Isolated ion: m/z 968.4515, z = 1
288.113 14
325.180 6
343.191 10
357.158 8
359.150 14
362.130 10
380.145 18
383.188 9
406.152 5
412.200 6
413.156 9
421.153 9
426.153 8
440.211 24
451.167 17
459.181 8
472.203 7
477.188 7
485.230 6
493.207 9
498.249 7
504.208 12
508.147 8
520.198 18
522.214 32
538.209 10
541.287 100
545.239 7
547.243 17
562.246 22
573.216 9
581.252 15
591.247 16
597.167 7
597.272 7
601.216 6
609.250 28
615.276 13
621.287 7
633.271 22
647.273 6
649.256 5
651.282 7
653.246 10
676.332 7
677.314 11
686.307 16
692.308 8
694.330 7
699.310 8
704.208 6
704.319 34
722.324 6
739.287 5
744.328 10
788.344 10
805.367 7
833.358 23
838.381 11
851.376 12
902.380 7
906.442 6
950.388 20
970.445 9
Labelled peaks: 704.319 (y7), 805.367 (y8), 380.145 (b3), 451.167 (b4), 522.214 (b5), 609.250 (b6), 722.324 (b7), 851.376 (b8), 686.307 (y7-18), 504.208 (b5-18), 591.247 (b6-18), 833.358 (b8-18), 581.252 (a6), 694.330 (a7), 288.113 (int. TDA), 343.191 (int. AASL), 359.150 (int. TDAA)
Plausible peptides: {"YTDAASLEV": "almost certain, 99%"}
Monoisotopic mass: 967.4498 Da | Cleavages seen: 8 of 8 | Organism: Homo sapiens | Residues whose order the peaks leave open: none

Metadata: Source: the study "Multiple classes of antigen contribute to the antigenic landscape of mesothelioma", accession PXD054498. Sample source (organism): Homo sapiens. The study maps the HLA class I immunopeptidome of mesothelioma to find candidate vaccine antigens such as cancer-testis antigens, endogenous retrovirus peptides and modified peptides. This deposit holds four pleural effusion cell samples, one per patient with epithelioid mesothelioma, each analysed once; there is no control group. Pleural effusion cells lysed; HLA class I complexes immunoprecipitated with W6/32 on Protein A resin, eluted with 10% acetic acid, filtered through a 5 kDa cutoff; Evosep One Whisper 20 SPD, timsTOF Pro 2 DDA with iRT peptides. Experimental condition: material: pleural effusion cells; clinical group: epithelioid malignant pleural mesothelioma; extract: HLA class I peptides (W6/32 immunoprecipitation). The peptides were analyzed without enzymatic digestion. Spectrometer: Bruker Daltonics timsTOF series.